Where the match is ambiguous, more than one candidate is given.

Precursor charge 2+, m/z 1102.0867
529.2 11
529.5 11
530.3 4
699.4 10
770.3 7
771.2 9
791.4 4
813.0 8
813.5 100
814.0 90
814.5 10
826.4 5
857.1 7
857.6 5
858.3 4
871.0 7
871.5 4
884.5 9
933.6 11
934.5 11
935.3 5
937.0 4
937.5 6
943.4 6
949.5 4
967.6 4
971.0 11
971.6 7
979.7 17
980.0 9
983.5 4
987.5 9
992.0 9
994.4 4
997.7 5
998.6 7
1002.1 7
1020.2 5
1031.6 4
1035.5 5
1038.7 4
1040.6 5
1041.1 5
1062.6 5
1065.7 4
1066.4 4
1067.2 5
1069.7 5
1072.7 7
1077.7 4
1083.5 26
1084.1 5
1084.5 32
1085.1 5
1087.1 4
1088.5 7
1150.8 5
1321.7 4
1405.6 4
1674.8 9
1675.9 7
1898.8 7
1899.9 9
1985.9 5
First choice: VYAEDPYK(itraq8)SFGLPSIGR
Estimated confidence: 90%
Modified residues: an iTRAQ 8-plex tag on K8
Elemental formula: C95[13C]7H155N24[15N]O29
Bonds covered: 6 of 16
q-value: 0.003
Protein: Propionyl-CoA carboxylase alpha chain, mitochondrial (PCCA, P05165)
Location: 400-416
Neutral mass: 2202.159 Da
Stretches of unproven order: V1-Y2, A3-E4, P6-K8, S9-F10, G11-L12, P13-R17
Peak identities: y12++ 813.5, y9 933.6, y5 529.5, y15++ 971.0, y7 699.4, b12 1674.8, b12 M+1 1675.9, y13++ 871.0

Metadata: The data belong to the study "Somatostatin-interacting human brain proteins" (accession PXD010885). organism=Homo sapiens. The sample: material: brain frontal lobe extract; clinical group: non-dementia postmortem; extract: streptavidin affinity capture eluate with biotinylated somatostatin peptide baits; mixed baits: SST28, SST14, SST14Δ7–10 control. Digested with trypsin. The measurements used Orbitrap Fusion ETD as the mass spectrometer and CID for fragmentation. Fragment m/z values are accurate only to about 0.5.